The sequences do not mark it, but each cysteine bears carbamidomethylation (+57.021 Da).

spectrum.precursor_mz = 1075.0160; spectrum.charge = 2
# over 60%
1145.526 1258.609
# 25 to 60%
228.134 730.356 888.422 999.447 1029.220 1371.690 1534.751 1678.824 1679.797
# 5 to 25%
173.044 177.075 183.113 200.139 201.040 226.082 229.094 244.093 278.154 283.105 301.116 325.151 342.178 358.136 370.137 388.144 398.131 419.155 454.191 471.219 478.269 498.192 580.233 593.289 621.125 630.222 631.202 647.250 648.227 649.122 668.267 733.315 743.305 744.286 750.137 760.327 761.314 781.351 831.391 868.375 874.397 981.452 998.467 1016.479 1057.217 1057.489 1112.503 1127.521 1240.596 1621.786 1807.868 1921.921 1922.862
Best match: INNEGSYIIEQGTHDSLMK (firm, 99%)
PTMs: none; Error: +0.8 ppm; Explained intensity: 69%; Bonds covered: 14 of 18; Observed mass: 2148.017 Da; Stretches of unproven order: I1-N2, G12-T13, S16-L17, M18-K19
Peak assignments: 278.154 y2 | 478.269 y4 | 593.289 y5 | 730.356 y6 | 888.422 y8 | 1016.479 y9 | 1145.526 y10 | 1258.609 y11 | 1371.690 y12 | 1534.751 y13 | 1621.786 y14 | 1678.824 y15 | 1807.868 y16 | 228.134 b2 | 342.178 b3 | 471.219 b4 | 998.467 y9-H2O | 999.447 y9-NH3 | 1127.521 y10-H2O | 1240.596 y11-H2O | 325.151 b3-NH3 | 454.191 b4-NH3 | 760.327 b7-H2O | 761.314 b7-NH3 | 874.397 b8-NH3 | 200.139 a2 | 226.082 NE-H2O internal | 229.094 NN internal | 244.093 NE internal | 283.105 NEG-H2O internal | 301.116 NEG internal | 358.136 NNE internal | 388.144 NEGS internal

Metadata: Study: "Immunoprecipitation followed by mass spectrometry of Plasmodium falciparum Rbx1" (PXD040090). Source organism: Plasmodium falciparum 3D7. Parasite lysates (NP-40) immunoprecipitated with Myc-Trap beads; eluates stacked on SDS-PAGE, in-gel trypsin digestion; LC-MS/MS on Q Exactive HF with HCD fragmentation. Recorded for this sample: treatment: Myc-Trap immunoprecipitation; extract: anti-Myc immunoprecipitate eluate. The proteins had been digested by trypsin. Peptides were fragmented with HCD and the spectra were recorded on Q Exactive HF.